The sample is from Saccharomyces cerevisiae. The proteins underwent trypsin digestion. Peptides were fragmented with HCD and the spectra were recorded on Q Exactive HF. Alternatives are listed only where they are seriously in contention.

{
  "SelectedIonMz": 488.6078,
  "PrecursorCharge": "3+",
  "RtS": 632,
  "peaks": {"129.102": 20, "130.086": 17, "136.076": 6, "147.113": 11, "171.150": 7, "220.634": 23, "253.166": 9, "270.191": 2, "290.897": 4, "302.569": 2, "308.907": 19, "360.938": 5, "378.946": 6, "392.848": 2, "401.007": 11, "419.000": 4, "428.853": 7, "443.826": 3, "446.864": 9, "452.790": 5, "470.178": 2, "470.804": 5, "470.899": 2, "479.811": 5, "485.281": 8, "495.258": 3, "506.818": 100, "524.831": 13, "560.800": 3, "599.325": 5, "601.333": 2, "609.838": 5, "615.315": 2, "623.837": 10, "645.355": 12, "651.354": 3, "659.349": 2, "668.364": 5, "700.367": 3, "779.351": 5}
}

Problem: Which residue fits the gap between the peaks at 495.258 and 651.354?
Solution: Gap: 156.096 | Match: arginine (R) | Residue mass: 156.101

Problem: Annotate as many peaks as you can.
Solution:
ion	m/z
y1	147.113
y4	495.258
y5	651.354
b2	270.191
b4	485.281
b5	599.325
b6	700.367
b10^2	623.837
b11^2	659.349
y1-H2O	129.102
y1-NH3	130.086
b2-NH3	253.166
b10-NH3^2	615.315
imm. Y	136.076

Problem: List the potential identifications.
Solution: LRTNNTIRYNAK
Match probability: 99%
Could also be: nothing close

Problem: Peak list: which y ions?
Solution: y1, y4 and y5.